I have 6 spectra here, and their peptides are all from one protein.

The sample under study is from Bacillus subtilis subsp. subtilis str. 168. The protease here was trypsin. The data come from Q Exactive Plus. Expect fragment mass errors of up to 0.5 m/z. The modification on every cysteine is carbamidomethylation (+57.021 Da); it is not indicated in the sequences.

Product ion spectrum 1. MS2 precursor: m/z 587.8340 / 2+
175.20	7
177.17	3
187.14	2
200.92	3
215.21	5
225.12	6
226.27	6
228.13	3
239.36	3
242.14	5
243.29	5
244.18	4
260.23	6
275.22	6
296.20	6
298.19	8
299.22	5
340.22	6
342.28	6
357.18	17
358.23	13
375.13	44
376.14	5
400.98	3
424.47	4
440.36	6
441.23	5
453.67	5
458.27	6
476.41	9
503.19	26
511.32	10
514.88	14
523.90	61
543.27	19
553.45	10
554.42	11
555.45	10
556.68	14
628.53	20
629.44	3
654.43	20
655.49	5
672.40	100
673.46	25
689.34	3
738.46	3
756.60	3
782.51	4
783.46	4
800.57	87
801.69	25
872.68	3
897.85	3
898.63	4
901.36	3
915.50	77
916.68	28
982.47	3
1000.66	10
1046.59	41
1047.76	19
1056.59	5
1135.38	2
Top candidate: KMDKTPVTVR
Confidence in the match: high, 99%
Alternative assignments: none
Assignments: 175.20 is y1, 242.14 is b2-H2O, 260.23 is b2, 357.18 is b3-H2O or y3-H2O, 375.13 is b3 or y3, 458.27 is y8++, 503.19 is b4, 514.88 is y9-H2O++, 523.90 is y9++, 553.45 is y5-H2O, 554.42 is y5-NH3, 654.43 is y6-H2O, 672.40 is y6, 673.46 is y6 iso1, 800.57 is y7, 801.69 is y7 iso1, 898.63 is y8-NH3, 901.36 is b8, 915.50 is y8, 916.68 is y8 iso1, 982.47 is b9-H2O, 1000.66 is b9, 1046.59 is y9, 1047.76 is y9 iso1

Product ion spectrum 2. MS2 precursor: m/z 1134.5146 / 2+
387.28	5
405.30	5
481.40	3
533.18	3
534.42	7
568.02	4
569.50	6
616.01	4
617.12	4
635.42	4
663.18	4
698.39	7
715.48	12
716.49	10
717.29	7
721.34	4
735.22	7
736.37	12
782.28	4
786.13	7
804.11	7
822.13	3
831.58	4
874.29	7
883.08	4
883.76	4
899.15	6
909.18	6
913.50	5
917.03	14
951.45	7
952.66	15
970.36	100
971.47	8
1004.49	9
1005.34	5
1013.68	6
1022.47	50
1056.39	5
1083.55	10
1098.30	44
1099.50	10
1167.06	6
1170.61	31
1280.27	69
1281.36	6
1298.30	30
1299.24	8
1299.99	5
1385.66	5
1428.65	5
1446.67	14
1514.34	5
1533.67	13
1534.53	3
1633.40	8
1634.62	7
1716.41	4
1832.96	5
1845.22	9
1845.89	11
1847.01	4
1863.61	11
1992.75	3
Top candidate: (pyro)-QIPNPTTSFESISM(ox)TTEEEK
Confidence in the match: high, 99%
Alternative assignments: none
Assignments: 405.30 is y3, 533.18 is b5, 635.42 is y5, 735.22 is b7, 736.37 is y6, 822.13 is b8, 917.03 is y16++, 951.45 is b9-H2O, 970.36 is y8, 971.47 is y8 iso1, 1022.47 is y18++, 1083.55 is y9, 1098.30 is b10, 1170.61 is y10, 1298.30 is b12, 1299.24 is b12 iso1, 1385.66 is b13, 1428.65 is y12-H2O, 1446.67 is y12, 1533.67 is y13, 1534.53 is y13 iso1, 1633.40 is b15, 1845.89 is b17-H2O, 1847.01 is b17-H2O iso1, 1863.61 is b17, 1992.75 is b18

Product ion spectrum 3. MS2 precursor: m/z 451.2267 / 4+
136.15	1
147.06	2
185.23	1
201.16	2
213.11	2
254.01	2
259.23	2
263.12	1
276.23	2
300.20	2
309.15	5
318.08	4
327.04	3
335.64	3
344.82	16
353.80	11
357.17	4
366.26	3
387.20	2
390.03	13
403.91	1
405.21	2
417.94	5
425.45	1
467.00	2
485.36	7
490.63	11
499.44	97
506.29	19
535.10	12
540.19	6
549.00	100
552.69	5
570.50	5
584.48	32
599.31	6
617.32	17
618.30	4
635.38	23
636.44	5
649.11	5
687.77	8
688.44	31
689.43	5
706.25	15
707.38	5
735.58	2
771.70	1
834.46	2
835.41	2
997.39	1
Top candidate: KGKEEVYYVAETEEK
Confidence in the match: high, 99%
Alternative assignments: none
Assignments: 136.15 is immonium Y, 147.06 is y1, 276.23 is y2, 353.80 is y6++, 387.20 is y3-H2O, 390.03 is b10+++, 405.21 is y3, 417.94 is b7++, 490.63 is b8-H2O++ or b8-NH3++, 499.44 is b8++, 506.29 is y4, 549.00 is b9++, 584.48 is b10++, 617.32 is y5-H2O, 635.38 is y5, 636.44 is y5 iso1, 649.11 is b11++, 688.44 is y6-H2O, 706.25 is y6, 707.38 is y6 iso1, 834.46 is b7

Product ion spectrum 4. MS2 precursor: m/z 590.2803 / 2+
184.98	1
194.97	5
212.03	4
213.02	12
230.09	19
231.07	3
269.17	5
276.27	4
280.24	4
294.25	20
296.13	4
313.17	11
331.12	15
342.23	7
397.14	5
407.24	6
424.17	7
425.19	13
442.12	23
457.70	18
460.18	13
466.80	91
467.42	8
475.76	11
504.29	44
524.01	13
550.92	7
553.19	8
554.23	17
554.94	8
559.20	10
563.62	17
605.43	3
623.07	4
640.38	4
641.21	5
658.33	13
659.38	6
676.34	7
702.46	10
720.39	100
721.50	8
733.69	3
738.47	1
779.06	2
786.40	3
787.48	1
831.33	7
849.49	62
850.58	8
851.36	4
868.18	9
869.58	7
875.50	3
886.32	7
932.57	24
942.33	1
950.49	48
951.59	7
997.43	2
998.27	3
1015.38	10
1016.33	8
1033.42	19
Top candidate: DNTEESPIFK
Confidence in the match: high, 99%
Alternative assignments: none
Assignments: 212.03 is b2-H2O, 213.02 is b2-NH3, 230.09 is b2, 276.27 is y2-H2O, 294.25 is y2, 313.17 is b3-H2O, 331.12 is b3, 407.24 is y3, 425.19 is y7++, 442.12 is b4-H2O, 460.18 is b4, 466.80 is y8-H2O++, 475.76 is y8++, 504.29 is y4, 524.01 is y9-H2O++, 658.33 is b6-H2O, 659.38 is b6-H2O iso1, 676.34 is b6, 702.46 is y6-H2O, 720.39 is y6, 721.50 is y6 iso1, 831.33 is y7-H2O, 849.49 is y7, 850.58 is y7 iso1, 886.32 is b8, 932.57 is y8-H2O, 950.49 is y8, 951.59 is y8 iso1, 1015.38 is b9-H2O, 1033.42 is b9

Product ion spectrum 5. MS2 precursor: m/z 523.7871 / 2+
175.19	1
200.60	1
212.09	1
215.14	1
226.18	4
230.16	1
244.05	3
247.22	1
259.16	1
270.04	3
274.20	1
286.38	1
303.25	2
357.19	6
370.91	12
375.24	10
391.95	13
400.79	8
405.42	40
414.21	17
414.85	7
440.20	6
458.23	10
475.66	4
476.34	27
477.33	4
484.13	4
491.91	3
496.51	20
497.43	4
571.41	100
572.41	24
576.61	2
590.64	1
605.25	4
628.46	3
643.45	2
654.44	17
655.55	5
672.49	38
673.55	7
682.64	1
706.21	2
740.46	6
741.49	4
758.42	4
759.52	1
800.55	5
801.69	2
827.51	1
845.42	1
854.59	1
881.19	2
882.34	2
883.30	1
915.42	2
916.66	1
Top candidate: MDKTPVTVR
Confidence in the match: high, 99%
Alternative assignments: none
Assignments: 175.19 is y1, 274.20 is y2, 375.24 is b3 or y3, 391.95 is y7-H2O++, 400.79 is y7++, 458.23 is b4-H2O, 476.34 is b4, 477.33 is b4 iso1, 571.41 is y5, 572.41 is y5 iso1, 654.44 is y6-H2O or b6-H2O, 672.49 is y6, 673.55 is y6 iso1, 800.55 is y7, 801.69 is y7 iso1

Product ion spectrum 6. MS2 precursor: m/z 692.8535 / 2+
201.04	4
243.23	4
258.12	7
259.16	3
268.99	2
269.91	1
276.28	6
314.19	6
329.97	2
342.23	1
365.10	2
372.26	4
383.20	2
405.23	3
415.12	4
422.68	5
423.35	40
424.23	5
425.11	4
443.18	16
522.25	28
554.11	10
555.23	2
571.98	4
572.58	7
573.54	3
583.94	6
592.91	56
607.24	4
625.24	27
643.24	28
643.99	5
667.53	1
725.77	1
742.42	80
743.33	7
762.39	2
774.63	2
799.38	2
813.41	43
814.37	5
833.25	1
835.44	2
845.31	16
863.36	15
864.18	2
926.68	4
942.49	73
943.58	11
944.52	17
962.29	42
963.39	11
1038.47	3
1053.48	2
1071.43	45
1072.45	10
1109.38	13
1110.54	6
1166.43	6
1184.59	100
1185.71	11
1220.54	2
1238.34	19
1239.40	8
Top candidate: TVLEEAGYVFEK
Confidence in the match: high, 99%
Alternative assignments: none
Assignments: 201.04 is b2, 258.12 is y2-H2O, 276.28 is y2, 314.19 is b3, 405.23 is y3-H2O, 415.12 is a4, 423.35 is y3, 424.23 is y3 iso1, 443.18 is b4, 522.25 is y4, 554.11 is b5-H2O, 555.23 is b5-H2O iso1, 592.91 is y10++, 625.24 is b6-H2O, 643.24 is b6, 742.42 is y6, 743.33 is y6 iso1, 813.41 is y7, 814.37 is y7 iso1, 835.44 is a8, 845.31 is b8-H2O, 863.36 is b8, 864.18 is b8 iso1, 942.49 is y8, 943.58 is y8 iso1, 944.52 is b9-H2O, 962.29 is b9, 963.39 is b9 iso1, 1053.48 is y9-H2O, 1071.43 is y9, 1072.45 is y9 iso1, 1109.38 is b10, 1110.54 is b10 iso1, 1166.43 is y10-H2O, 1184.59 is y10, 1185.71 is y10 iso1, 1220.54 is b11-H2O, 1238.34 is b11, 1239.40 is b11 iso1

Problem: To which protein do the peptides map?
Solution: Replication initiation factor RepA (repA, Q84BM6).

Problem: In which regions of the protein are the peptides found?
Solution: KGKEEVYYVAETEEK (32-46), KMDKTPVTVR (119-128), MDKTPVTVR (120-128), DNTEESPIFK (151-160), QIPNPTTSFESISMTTEEEK (250-269), TVLEEAGYVFEK (326-337).

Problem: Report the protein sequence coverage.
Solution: Covered: 67 of 344 residues = 19%.